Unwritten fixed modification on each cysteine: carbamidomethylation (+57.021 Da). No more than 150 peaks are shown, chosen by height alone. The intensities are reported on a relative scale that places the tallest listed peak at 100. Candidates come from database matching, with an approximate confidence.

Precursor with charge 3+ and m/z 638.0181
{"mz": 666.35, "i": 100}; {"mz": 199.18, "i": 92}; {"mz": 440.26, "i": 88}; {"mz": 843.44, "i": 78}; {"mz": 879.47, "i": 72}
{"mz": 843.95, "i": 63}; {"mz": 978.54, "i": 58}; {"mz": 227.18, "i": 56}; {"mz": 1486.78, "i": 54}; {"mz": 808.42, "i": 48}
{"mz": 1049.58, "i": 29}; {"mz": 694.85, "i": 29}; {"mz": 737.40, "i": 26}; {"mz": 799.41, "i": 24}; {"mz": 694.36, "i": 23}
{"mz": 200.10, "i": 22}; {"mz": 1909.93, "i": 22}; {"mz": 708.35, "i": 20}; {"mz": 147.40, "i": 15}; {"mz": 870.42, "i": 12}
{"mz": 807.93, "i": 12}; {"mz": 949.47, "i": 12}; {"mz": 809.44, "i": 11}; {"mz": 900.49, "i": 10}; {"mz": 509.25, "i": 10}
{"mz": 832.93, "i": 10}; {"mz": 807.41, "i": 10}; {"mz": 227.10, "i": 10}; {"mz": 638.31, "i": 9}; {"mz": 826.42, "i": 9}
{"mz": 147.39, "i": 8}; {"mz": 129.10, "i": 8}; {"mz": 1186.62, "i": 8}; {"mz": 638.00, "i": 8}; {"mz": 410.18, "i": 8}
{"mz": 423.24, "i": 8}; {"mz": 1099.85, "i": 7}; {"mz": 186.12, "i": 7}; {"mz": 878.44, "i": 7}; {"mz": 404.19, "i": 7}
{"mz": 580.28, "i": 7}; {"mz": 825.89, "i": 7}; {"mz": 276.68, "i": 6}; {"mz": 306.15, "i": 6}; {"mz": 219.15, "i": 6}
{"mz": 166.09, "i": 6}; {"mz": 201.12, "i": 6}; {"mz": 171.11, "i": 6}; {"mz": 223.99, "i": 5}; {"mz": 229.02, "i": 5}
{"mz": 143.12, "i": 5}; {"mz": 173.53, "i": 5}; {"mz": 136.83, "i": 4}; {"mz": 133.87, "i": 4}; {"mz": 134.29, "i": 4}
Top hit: LLAQVSGGHAVAAAPEPAPR
How sure: 0.99
Formula: C84H138N26O25
Monoisotopic mass: 1911.0326 Da
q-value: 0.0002
Source protein: Eukaryotic translation initiation factor 4E transporter-like isoform X1 (LOC113502900, A0A7E5WID0)
Taxon: Trichoplusia ni
Peak identities: 666.35 (y6) | 199.18 (a2) | 440.26 (y4) | 843.44 (y18++) | 879.47 (y9) | 843.95 (y18++ isotope) | 978.54 (y10) | 227.18 (b2) | 1486.78 (y16) | 808.42 (y8) | 1049.58 (y11) | 737.40 (y7) | 799.41 (y17-NH3++) | 694.36 (y15++) | 200.10 (int(AQ)) | 807.93 (y17++) | 227.10 (int(PE)) | 1186.62 (y12) | 423.24 (y4-NH3) | 171.11 (int(AV)) | 143.12 (int(AV-CO))

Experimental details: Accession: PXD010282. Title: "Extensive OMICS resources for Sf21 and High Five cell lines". The study covers Spodoptera frugiperda and Trichoplusia ni. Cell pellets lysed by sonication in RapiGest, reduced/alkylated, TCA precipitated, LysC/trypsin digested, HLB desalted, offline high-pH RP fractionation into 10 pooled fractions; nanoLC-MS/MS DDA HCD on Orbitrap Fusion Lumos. Recorded for this sample: strain: High Five; material: cells; extract: tryptic peptides, high pH reversed-phase prefractionated; method: MaxQuant Andromeda peak list, HCD FTMS. Proteolysis was carried out with trypsin. Multiply charged fragments may be listed at their singly charged m/z, since the data were charge-deconvoluted.